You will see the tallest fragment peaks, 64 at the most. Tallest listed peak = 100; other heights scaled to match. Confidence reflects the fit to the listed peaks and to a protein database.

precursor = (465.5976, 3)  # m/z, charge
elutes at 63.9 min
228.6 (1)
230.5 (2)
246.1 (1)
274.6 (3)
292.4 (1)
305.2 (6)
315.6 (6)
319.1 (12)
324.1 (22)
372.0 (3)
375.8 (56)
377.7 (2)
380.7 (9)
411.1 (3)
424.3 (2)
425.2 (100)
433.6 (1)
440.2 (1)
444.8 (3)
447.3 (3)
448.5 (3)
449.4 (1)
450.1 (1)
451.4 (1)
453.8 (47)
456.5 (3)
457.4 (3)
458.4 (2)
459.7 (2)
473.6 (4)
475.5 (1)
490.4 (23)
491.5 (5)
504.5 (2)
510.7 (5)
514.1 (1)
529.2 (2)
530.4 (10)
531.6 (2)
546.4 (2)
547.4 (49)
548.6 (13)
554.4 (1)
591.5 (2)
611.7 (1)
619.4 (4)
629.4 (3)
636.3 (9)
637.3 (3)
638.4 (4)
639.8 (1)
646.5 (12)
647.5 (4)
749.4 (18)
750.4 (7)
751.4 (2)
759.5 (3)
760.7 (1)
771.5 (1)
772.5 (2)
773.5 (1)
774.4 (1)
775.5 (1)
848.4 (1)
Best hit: HAAC[+57.0215]PVLVGNK[+229.1629] 99%
Modifications: carbamidomethylation on C4 and a TMT 6/10/11-plex tag on K11
Chemical formula: C58[13C]4H104N17[15N]O16S
Explained intensity: 60%
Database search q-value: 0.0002
From protein: Prolyl 4-hydroxylase subunit alpha-1 (P4ha1, Q60715)
Taxon: Mus musculus
Measured neutral mass: 1393.771 Da
Order taken from the database: H1-V6, N10-K11
Interpreted peaks: y(2) = 490.4 | y(3) = 547.4 | y(4) = 646.5 | y(4)++ = 324.1 | y(5) = 759.5 | y(5)++ = 380.7 | b(6) = 636.3 | b(6)++ = 319.1 | b(7) = 749.4 | b(8)++ = 425.2 | y(3)-NH3 = 530.4 | y(2) M+1 = 491.5 | y(3)-NH3 M+1 = 531.6 | y(3) M+1 = 548.6 | b(6) M+1 = 637.3 | y(4) M+1 = 647.5 | b(7) M+1 = 750.4

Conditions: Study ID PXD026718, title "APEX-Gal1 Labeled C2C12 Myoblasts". The sample analysed here came from Mus musculus. Sample conditions: strain: C2C12; material: myoblast cells; treatment: APEX-galectin-1 proximity labeling; extract: streptavidin enrichment of biotinylated proteins. Digestion protease: trypsin. The measurements used Orbitrap Fusion as the mass spectrometer and CID for fragmentation. The fragment scans are low resolution (about ±0.5 m/z).